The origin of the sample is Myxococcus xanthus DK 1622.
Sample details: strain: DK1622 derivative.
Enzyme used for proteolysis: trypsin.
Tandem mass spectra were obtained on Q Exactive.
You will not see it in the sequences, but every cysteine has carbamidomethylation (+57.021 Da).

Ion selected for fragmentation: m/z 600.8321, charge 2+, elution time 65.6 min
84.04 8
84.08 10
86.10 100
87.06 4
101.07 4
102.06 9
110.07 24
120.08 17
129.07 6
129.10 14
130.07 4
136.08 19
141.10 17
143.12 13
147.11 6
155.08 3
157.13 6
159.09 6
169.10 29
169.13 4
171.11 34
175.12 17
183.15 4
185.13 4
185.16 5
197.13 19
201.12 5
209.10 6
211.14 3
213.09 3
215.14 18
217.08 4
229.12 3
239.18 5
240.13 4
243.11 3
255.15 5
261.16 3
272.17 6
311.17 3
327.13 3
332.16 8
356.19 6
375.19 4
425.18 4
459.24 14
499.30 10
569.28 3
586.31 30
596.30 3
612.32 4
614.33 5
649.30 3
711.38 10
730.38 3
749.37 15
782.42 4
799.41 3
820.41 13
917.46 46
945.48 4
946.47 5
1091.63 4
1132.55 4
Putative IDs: {"VALPAYPWQR": "confident, 99%"}
PTMs: none
Formula: C58H85N15O13
Precursor mass error: +3.8 ppm
Matched intensity: 60%
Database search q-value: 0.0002
From protein: Polyketide synthase type I (MXAN_4526, Q1D3S9)
Precursor neutral mass: 1199.650 Da
Stretches of unproven order: V1-A2, P7-Q9
What each peak is: 175.12 (y1); 586.31 (y4); 749.37 (y5); 375.19 (y5^2); 820.41 (y6); 917.46 (y7); 459.24 (y7^2); 171.11 (b2); 569.28 (y4-17); 143.12 (a2); 141.10 (int. PA-28); 157.13 (int. AL-28); 169.10 (int. PA); 183.15 (int. LP-28); 185.13 (int. AL); 211.14 (int. LP); 332.16 (int. PAY); 84.04 (Q-17 immonium); 86.10 (L/I immonium); 101.07 (Q immonium); 136.08 (Y immonium); 159.09 (W immonium)
Another precursor seems to contribute: EISEAHWFSPDNLPR (3+, m/z 599.96): 272.17 (y2); 499.30 (y4); 614.33 (y5); 711.38 (y6); 945.48 (y8)